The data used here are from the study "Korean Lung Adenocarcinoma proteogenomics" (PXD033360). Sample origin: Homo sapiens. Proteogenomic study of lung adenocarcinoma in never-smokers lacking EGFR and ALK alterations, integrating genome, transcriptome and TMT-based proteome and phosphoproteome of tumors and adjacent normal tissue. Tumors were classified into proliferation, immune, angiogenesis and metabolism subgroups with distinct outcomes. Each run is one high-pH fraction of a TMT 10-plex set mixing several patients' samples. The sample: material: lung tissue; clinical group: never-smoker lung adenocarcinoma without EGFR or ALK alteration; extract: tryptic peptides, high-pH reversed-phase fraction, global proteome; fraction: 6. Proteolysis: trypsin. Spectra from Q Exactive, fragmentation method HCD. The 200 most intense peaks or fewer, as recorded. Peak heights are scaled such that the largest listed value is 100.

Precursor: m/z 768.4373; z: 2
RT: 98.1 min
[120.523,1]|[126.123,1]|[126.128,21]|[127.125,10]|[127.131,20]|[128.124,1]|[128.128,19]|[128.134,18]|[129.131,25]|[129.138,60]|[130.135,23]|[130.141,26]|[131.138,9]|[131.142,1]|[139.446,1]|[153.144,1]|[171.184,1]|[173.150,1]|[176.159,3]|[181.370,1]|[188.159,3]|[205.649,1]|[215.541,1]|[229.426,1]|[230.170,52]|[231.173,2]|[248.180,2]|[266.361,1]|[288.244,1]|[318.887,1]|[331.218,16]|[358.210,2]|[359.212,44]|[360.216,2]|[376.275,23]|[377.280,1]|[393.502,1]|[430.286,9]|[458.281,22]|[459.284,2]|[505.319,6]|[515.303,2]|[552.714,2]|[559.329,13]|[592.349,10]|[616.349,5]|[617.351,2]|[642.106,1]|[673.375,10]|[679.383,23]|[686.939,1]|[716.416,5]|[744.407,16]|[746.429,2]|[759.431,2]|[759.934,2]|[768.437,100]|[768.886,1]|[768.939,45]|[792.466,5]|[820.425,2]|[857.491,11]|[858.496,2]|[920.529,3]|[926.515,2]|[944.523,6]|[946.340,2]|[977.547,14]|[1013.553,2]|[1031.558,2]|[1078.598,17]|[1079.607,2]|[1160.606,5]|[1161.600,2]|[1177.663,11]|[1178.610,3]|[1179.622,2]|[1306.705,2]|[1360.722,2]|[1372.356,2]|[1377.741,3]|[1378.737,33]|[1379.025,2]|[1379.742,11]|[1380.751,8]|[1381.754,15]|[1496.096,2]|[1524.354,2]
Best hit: [TMT6plex]-EVTGGAISSEK[TMT6plex]
Probability: 0.99
Also possible: n/a
Modified residues: a TMT 6/10/11-plex tag on the N-terminus and a TMT 6/10/11-plex tag on K11; Chemical formula: C60[13C]8H116N14[15N]2O23; Calculated monoisotopic mass: 1534.8608 Da; Bonds covered: 10 of 10; Source protein: Conserved oligomeric Golgi complex subunit 2 (COG2, Q14746); Precursor neutral mass: 1534.860 Da; Stretches of unproven order: none
Annotation: 376.28 is y1+ | 505.32 is y2+ | 592.35 is y3+ | 679.38 is y4+ | 792.47 is y5+ | 920.53 is y7+ | 977.55 is y8+ | 1078.60 is y9+ | 1177.66 is y10+ | 359.21 is b1+ | 458.28 is b2+ | 559.33 is b3+ | 616.35 is b4+ | 673.38 is b5+ | 744.41 is b6+ | 857.49 is b7+ | 944.52 is b8+ | 1031.56 is b9+ | 1160.61 is b10+ | 926.52 is b8-H2O+ | 1013.55 is b9-H2O+ | 331.22 is a1+ | 430.29 is a2+ | 716.42 is a6+ | 759.43 is p-H2O++ | 768.44 is p++ | 230.17 is intact tag | 126.12 is reporter | 126.13 is reporter | 127.13 is reporter | 127.13 is reporter | 128.12 is reporter | 128.13 is reporter | 128.13 is reporter | 129.13 is reporter | 129.14 is reporter | 130.14 is reporter | 130.14 is reporter | 131.14 is reporter | 131.14 is reporter | 231.17 is intact tag iso1 | 360.22 is b1+ iso1 | 377.28 is y1+ iso1 | 459.28 is b2+ iso1 | 617.35 is b4+ iso1 | 759.93 is p-H2O++ iso1 | 768.94 is p++ iso1 | 858.50 is b7+ iso1 | 1079.61 is y9+ iso1 | 1161.60 is b10+ iso1